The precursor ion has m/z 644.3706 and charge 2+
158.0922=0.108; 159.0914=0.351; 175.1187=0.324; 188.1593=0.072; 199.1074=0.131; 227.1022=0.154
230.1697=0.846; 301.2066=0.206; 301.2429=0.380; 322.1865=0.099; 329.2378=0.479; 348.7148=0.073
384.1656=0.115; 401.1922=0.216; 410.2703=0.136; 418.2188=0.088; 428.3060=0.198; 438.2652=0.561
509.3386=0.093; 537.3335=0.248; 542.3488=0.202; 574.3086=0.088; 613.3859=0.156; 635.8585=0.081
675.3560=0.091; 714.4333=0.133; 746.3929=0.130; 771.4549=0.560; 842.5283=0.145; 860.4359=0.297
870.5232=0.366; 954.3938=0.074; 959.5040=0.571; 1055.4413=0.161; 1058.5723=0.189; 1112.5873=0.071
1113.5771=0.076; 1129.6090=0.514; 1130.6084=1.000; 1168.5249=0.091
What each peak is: 175.1187 (y1 +R); 418.2188 (y3 +WG); 574.3086 (y5 +GV); 675.3560 (y6 +T); 746.3929 (y7 +A); 860.4359 (y8 +N); 959.5040 (y9 +V); 329.2378 (b1 +[+229.1629]-V); 428.3060 (b2 +V); 542.3488 (b3 +N); 613.3859 (b4 +A); 714.4333 (b5 +T); 771.4549 (b6 +G); 870.5232 (b7 +V); 158.0922 (y1-NH3); 401.1922 (y3-NH3); 301.2429 (a1); 842.5283 (a7); 635.8585 (prec-NH3 2+); 159.0914 (Imm-W); 230.1697 (intact tag)
Best hit: [+229.1629]-VVNATGVWGR
P(correct): 99%
Modifications: a TMT 6/10/11-plex tag on the N-terminus
Mass error: -2.5 ppm
Explained intensity: 59%
Residues whose order the peaks leave open: W8-G9

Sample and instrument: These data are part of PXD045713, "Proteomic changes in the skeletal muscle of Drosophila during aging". In terms of species, the sample is from Drosophila melanogaster. Experimental condition: run type: fraction series; strain: w1118; material: thorax (skeletal muscle), male; mixed conditions: age 1 week and 8 weeks; fraction: 4. Proteolysis: trypsin. Spectra were recorded on Orbitrap Fusion using HCD fragmentation.